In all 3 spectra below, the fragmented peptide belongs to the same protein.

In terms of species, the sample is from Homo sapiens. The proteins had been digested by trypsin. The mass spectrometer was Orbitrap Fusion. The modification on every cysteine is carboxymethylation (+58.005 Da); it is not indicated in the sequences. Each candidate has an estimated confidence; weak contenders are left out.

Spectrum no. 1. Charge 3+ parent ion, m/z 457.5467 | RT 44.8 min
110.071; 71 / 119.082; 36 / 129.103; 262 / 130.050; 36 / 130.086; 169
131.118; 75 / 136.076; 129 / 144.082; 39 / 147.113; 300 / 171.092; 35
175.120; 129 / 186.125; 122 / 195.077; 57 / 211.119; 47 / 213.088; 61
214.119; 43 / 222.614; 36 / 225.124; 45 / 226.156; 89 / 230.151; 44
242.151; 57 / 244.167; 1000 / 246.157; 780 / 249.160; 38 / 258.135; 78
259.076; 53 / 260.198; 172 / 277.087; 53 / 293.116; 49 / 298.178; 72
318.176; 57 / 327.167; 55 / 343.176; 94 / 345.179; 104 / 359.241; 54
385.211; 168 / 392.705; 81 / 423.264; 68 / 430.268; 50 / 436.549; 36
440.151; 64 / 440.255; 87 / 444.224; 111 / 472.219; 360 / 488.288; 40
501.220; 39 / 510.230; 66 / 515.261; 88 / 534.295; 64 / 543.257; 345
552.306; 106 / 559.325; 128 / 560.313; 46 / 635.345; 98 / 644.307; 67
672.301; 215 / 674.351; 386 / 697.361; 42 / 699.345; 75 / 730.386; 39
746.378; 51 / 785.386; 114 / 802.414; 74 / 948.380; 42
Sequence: ARDEAEM(+15.99)EYLK - 99%
Ion assignments:
472.219: b4
543.257: b5
147.113: y1
129.103: y1-18
672.301: b6
260.198: y2
130.086: y1-17
136.076: imm. Y
444.224: a4
552.306: y4
635.345: y5-64
343.176: b3
515.261: a5
699.345: y5
423.264: y3
644.307: a6
440.151: int(M(+15.99)EY)
534.295: y4-18
211.119: b2-17
948.380: b8

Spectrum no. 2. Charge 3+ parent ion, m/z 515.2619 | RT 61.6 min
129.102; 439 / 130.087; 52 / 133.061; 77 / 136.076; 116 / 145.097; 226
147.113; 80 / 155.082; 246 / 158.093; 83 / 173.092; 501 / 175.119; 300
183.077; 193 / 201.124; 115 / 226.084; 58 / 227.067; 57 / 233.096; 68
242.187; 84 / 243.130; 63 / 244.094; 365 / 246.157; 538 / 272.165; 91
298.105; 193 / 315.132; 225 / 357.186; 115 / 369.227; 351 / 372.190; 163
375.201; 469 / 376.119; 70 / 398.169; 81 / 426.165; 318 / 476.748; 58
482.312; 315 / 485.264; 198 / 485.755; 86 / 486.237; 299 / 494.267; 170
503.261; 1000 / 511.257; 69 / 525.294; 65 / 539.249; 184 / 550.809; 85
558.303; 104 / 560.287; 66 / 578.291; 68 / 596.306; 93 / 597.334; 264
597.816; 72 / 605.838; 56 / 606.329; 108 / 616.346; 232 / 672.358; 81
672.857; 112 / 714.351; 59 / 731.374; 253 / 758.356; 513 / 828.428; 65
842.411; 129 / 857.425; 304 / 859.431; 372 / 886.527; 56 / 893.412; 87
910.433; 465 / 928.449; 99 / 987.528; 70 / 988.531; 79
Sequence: EADQLKQDLQEAR - 99%
Ion assignments:
503.261: y4
246.157: y2
173.092: a2
375.201: y3
910.433: b8-18
859.431: y7
244.094: int(DQ)
426.165: b4-18
175.119: y1
486.237: y4-17
731.374: y6
616.346: y5
315.132: int(ADQ)
485.264: y8-18^2
183.077: b2-18
298.105: b3-18
539.249: b5-18
494.267: y8^2
372.190: int(KQD)
842.411: y7-17
357.186: y3-18
672.857: y11^2 isotope
606.329: y10-17^2
928.449: b8
485.755: y8-17^2
550.809: y9^2
242.187: int(LK)
158.093: y1-17
672.358: y11^2
988.531: y8 isotope
987.528: y8
243.130: y4-18^2
714.351: y6-17
605.838: y10-18^2
Likely interfering peptide: TAVCDIPPR, 2+, precursor 515.26. Ions: b3 272.165, y3 369.227, y4 482.312, y6 758.356, y7 857.425

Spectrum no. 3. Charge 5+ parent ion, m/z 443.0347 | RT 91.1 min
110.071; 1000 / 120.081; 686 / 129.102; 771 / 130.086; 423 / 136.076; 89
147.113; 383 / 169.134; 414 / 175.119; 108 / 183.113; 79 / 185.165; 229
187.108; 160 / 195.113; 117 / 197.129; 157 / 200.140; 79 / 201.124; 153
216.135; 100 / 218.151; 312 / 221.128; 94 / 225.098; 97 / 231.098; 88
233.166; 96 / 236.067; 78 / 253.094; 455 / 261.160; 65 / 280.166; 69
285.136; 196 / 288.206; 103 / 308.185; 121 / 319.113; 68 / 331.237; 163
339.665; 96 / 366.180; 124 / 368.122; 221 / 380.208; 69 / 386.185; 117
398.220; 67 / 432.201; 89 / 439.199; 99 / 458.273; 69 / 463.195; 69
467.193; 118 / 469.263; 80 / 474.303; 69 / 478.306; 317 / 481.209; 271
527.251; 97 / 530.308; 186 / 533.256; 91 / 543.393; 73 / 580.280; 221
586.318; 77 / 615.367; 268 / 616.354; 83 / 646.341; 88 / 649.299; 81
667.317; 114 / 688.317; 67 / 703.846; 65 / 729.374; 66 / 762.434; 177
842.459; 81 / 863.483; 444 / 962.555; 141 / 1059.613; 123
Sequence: VLDHDVSKEEPVTFHFLAK - 99%
Ion assignments:
110.071: imm. H
129.102: y1-18
120.081: imm. F
253.094: int(DH)
863.483: y7
130.086: y1-17
169.134: int(PV-28)
147.113: y1
478.306: y4
218.151: y2
481.209: int(LDHD)
615.367: y5
185.165: a2
580.280: b5
368.122: int(DHD)
285.136: int(FH)
530.308: y9^2
762.434: y6
331.237: y3
187.108: int(VS)
197.129: int(PV)
201.124: y2-17
962.555: y8
366.180: int(LDH)
1059.613: y9
308.185: y5^2
467.193: int(DHDV)
386.185: int(TFH)
216.135: int(SK)
439.199: int(HDVS)
225.098: int(DH-28)
233.166: int(FL-28)
533.256: int(TFHF)
469.263: int(HFLA)
200.140: y2-18
586.318: y10-17^2
398.220: int(HFL)
729.374: int(PVTFHF)
261.160: int(FL)

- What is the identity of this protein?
  Merlin (NF2, P35240).

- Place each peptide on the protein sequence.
  VLDHDVSKEEPVTFHFLAK (81-99), ARDEAEMEYLK (199-209), EADQLKQDLQEAR (450-462).

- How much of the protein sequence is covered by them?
  7% (43 of 595 residues).